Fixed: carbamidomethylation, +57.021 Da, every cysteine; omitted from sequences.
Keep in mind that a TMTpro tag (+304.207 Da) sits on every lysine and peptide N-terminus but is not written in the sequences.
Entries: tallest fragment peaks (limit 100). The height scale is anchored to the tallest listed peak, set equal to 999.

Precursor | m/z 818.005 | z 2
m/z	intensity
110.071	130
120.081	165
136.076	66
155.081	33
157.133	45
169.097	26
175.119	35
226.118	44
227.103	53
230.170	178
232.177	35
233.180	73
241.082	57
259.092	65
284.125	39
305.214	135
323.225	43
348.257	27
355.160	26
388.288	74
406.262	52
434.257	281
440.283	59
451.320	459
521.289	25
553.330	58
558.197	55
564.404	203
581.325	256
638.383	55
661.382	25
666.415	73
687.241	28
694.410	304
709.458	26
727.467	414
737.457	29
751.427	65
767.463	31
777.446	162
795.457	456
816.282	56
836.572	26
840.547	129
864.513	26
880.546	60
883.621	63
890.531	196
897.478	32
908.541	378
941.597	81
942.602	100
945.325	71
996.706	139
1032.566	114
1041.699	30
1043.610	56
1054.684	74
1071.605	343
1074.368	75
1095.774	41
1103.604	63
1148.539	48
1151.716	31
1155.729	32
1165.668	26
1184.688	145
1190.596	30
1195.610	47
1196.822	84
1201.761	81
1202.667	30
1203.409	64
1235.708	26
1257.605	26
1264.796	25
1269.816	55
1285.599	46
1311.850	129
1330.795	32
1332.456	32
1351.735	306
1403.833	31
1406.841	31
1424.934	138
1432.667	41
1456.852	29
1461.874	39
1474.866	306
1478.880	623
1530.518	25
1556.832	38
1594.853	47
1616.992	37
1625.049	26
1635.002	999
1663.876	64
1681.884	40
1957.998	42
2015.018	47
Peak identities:
imm(F): 120.081
imm(Y): 136.076
intact tag: 305.214
a1+: 406.262
b1+: 434.257
y1+: 451.320
a2+: 553.330
y2+: 564.404
b2+: 581.325
a3+: 666.415
b3+: 694.410
y3-H2O+: 709.458
y3+: 727.467
a4+: 767.463
b4-H2O+: 777.446
b4+: 795.457
y4+: 840.547
a5+: 880.546
b5-H2O+: 890.531
b5+: 908.541
y5+: 941.597
a6+: 1043.610
y6+: 1054.684
b6+: 1071.605
b7+: 1184.688
y7+: 1201.761
prec+: 1635.002
Match: EFLTIYIK
Confidence: high
Not ruled out: none in contention
Bonds covered: 7 of 7
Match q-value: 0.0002
Measured neutral mass: 1633.995 Da
Order not fixed by the main ion series: none

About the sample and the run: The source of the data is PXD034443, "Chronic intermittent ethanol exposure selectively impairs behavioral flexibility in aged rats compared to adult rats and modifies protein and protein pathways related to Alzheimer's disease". Source species: Rattus norvegicus. Sample details: material: hippocampus; time: young adult (8 weeks old at start); tmt mix: ethanol gavage and water gavage rats; fraction: 17. Cleaved with trypsin. Spectra from Q Exactive HF.